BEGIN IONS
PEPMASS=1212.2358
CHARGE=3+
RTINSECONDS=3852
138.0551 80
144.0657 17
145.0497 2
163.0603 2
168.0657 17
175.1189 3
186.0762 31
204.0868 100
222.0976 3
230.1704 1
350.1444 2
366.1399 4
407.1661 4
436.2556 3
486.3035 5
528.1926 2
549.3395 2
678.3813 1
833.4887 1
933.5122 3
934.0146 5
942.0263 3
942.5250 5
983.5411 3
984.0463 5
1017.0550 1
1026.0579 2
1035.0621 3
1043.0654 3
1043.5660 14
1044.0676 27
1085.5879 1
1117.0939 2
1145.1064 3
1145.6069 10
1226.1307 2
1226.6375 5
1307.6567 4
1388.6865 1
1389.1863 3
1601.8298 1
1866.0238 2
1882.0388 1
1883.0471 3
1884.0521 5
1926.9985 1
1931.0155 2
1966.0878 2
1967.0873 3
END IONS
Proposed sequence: (+304.21)-MIENGSLSFLPTLR plus an N-glycan near 1753 Da; its composition is open
Assignment confidence: fairly confident
Could also be: none in contention
Neutral mass: 3633.686 Da
Labelled peaks:
138.0551  oxonium HexNAc fragment
144.0657  oxonium HexNAc fragment
168.0657  oxonium HexNAc-2H2O
175.1189  y1
186.0762  oxonium HexNAc-H2O
204.0868  oxonium HexNAc
366.1399  oxonium HexHexNAc
436.2556  b1
486.3035  y4
528.1926  oxonium Hex2HexNAc
549.3395  b2
678.3813  b3
833.4887  y7
1043.0654  Y1^2+
1882.0388  Y0

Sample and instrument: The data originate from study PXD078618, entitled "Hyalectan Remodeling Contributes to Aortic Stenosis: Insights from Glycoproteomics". Sample species: Homo sapiens. Experimental condition: material: aortic valve leaflet; extract: guanidine HCl extract, glycopeptide enriched (HILIC-Z); multiplexed groups: control valve, noncalcified and calcified regions of diseased valve, pooled reference. Peptides were generated by digestion with trypsin. Fragmentation: HCD; instrument: Orbitrap Ascend.